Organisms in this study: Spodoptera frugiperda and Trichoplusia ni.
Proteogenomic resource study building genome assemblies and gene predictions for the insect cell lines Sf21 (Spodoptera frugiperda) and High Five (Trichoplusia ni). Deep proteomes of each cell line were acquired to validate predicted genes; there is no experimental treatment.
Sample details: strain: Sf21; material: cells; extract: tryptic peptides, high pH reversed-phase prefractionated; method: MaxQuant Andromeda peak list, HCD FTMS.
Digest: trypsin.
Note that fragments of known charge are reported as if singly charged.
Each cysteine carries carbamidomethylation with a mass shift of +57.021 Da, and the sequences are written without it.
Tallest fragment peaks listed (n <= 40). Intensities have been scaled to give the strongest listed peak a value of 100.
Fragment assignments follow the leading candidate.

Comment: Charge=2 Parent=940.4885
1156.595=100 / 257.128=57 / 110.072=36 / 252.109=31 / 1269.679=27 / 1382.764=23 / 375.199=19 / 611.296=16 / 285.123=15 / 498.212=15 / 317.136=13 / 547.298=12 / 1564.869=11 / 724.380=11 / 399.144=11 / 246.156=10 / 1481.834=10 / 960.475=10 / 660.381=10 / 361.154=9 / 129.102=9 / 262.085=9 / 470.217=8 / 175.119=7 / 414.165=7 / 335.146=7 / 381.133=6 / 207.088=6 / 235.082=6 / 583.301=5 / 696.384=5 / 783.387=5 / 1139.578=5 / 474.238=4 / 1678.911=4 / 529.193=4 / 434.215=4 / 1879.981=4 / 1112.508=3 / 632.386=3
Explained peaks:
y_11	1156.595
imm(H)	110.072
b_2	252.109
y_12	1269.679
y_13	1382.764
y_3	375.199
b_5	611.296
b_4	498.212
b_5-CH4SO	547.298
y_15-CH4SO	1564.869
b_6	724.380
b_3	399.144
y_2	246.156
y_14	1481.834
y_9	960.475
b_6-CH4SO	660.381
internal NM[Oxidation]V	361.154
internal NM[Oxidation]	262.085
a_4	470.217
y_1	175.119
b_3-CH4SO	335.146
b_3-H2O	381.133
b_2-NH3	235.082
a_5	583.301
a_6	696.384
y_11-NH3	1139.578
internal NM[Oxidation]VL	474.238
y_16-CH4SO	1678.911
b_4-CH4SO	434.215
Peptide candidates:
1. HNM[Oxidation]VLLPVGSNLVDEAR: confident, 99%
PTMs: oxidation on M3
Chemical formula: C80H134N24O26S
Precursor mass error: +0.1 ppm
Matched intensity: 77%
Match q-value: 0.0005
Protein: Xaa-Pro aminopeptidase ApepP (LOC118280984, A0A9R0EZF7)
Location: 206-222
Species: Spodoptera frugiperda
Residues the ladder does not order: H1-N2, P7-V8, G9-D14